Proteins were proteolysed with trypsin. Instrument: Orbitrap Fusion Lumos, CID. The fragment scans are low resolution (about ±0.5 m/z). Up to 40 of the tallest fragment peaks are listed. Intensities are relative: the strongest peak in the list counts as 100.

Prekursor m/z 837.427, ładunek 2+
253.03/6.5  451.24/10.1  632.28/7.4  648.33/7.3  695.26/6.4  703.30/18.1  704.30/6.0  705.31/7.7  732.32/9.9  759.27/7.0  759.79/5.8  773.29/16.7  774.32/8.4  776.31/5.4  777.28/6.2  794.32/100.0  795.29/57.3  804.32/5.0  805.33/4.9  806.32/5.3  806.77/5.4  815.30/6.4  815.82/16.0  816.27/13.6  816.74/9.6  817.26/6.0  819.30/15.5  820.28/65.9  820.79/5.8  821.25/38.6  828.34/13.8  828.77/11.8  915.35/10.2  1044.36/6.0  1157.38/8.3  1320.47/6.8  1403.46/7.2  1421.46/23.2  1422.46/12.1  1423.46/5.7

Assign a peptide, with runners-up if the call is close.
* (tmtpro)-NNVAPDELYTPH (very strong, 99%)

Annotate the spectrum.
253.03 (y2), 632.28 (b3), 703.30 (b4), 704.30 (b4 iso1), 759.27 (y6), 828.34 (parent-H2O++), 915.35 (b6), 1044.36 (b7), 1157.38 (b8), 1320.47 (b9), 1403.46 (b10-H2O), 1421.46 (b10), 1422.46 (b10 iso1)

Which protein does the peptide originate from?
Lanosterol synthase (LSS, P48449), residues 278 to 289.

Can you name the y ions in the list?
y2 and y6.

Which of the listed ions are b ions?
b3, b4, b6, b7, b8, b9 and b10.